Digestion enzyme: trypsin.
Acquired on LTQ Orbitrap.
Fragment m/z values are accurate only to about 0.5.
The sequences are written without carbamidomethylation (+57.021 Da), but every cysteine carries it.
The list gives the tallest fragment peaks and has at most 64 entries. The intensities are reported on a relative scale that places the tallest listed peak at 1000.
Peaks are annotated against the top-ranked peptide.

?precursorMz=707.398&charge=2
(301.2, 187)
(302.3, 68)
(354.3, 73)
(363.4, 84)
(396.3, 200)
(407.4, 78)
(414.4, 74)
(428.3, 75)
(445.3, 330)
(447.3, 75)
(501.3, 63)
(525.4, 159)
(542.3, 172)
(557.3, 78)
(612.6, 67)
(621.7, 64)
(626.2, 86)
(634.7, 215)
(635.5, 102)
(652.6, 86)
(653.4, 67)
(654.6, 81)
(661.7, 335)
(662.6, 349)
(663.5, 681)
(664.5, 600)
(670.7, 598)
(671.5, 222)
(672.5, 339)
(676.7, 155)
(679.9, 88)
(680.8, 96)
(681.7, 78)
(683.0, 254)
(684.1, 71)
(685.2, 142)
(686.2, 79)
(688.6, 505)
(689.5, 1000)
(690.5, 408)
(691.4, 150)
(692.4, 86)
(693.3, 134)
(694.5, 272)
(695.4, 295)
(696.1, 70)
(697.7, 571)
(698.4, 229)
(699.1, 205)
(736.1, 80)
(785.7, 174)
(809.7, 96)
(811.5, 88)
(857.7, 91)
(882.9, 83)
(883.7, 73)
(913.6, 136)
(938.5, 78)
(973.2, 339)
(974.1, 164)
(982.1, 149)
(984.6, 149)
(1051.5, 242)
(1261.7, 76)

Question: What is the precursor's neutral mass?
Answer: From (m/z − 1.00728) × 2 we get 1412.781 Da.

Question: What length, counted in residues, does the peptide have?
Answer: Length: 12 residues.

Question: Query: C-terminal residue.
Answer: K = lysine.

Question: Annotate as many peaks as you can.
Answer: 301.2 b3, 363.4 y3, 501.3 b5, 525.4 y4, 557.3 y9++, 654.6 y5-H2O, 672.5 y5, 785.7 y6, 913.6 y7, 984.6 y8, 1051.5 b9, 1261.7 b11

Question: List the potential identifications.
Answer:
#1 GNEEAQIFR[+6.0201]PLK[+6.0201]: confident, 99%